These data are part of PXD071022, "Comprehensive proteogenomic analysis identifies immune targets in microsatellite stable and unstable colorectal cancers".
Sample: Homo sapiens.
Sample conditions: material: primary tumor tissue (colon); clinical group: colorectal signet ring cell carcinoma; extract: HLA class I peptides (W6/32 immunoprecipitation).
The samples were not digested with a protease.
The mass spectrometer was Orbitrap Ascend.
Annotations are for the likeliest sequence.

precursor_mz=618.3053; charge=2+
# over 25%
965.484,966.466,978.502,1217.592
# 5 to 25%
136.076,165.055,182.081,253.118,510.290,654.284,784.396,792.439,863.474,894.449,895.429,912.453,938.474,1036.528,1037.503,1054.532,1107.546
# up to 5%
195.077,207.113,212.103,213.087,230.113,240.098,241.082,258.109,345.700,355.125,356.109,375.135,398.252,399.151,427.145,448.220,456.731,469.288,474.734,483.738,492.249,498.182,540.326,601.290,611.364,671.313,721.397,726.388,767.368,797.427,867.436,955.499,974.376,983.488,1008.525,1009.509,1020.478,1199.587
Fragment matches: 182.081 (y1); 253.118 (y2); 721.397 (y6); 792.439 (y7); 863.474 (y8); 978.502 (y9); 1107.546 (y10); 258.109 (b2); 671.313 (b6); 784.396 (b7); 912.453 (b8); 456.731 (b8^2); 983.488 (b9); 492.249 (b9^2); 1054.532 (b10); 240.098 (b2-18); 241.082 (b2-17); 355.125 (b3-18); 356.109 (b3-17); 427.145 (b4-17); 498.182 (b5-17); 654.284 (b6-17); 767.368 (b7-17); 894.449 (b8-18); 895.429 (b8-17); 448.220 (b8-17^2); 965.484 (b9-18); 966.466 (b9-17); 483.738 (b9-17^2); 1037.503 (b10-17); 230.113 (a2); 955.499 (a9); 398.252 (int(RLQ)); 469.288 (int(ARLQ)); 136.076 (immonium Y)
Call: QEDAARLQAAY
Estimated confidence: 99%
PTMs: none; Elemental formula: C52H82N16O19; Calculated monoisotopic mass: 1234.5942 Da; Explained intensity: 59%; Bond coverage: 10 of 10; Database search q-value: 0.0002; Source protein: Spectrin beta chain, non-erythrocytic 1 (SPTBN1, Q01082); Neutral mass: 1234.596 Da; Order taken from the database: none